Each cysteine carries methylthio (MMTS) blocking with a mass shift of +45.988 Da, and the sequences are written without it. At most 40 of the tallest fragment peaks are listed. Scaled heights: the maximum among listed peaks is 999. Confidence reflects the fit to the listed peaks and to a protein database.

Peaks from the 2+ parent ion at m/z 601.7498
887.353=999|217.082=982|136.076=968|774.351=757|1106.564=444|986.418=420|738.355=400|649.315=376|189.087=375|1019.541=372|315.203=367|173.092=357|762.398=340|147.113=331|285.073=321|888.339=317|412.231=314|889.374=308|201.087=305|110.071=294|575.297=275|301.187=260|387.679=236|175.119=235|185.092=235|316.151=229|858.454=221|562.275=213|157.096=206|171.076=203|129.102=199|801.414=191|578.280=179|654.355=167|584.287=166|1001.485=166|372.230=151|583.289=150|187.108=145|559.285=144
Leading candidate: TDVCYYHQK (confidence 90%)
Modified residues: only the fixed ones | Molecular formula: C52H75N13O16S2 | Calculated mass: 1201.4896 Da | Precursor error: -3.8 ppm | Bond coverage: 6 of 8 | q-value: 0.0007 | Protein match: Beta-galactoside alpha-2,6-sialyltransferase 1 (St6gal1, P13721) | Protein positions: 347-355 | Protein's organism: Rattus norvegicus | Residues whose order the peaks leave open: T1-D2, H7-Q8
Peak annotations: 110.071 Imm-H | 129.102 y1-H2O | 136.076 Imm-Y | 147.113 y1 | 189.087 a2 | 217.082 b2 | 316.151 b3 | 412.231 y3 | 575.297 y4 | 738.355 y5 | 887.353 y6 | 986.418 y7

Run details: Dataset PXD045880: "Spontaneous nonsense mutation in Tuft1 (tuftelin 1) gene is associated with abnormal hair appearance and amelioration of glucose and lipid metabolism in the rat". The biological material was derived from Rattus norvegicus. The study asks how a spontaneous nonsense mutation in the Tuft1 gene, found in the BXH6 recombinant inbred rat strain, affects glucose and lipid metabolism. Liver proteomes of four wild-type and four Tuft1 mutant BXH6 rats were compared by label-free DDA proteomics. Conditions of this sample: strain: BXH6 recombinant inbred; material: liver; genotype: Tuft1 nonsense mutant. Cleavage enzyme: trypsin. MS instrument: Orbitrap Exploris 480 | fragmentation: HCD.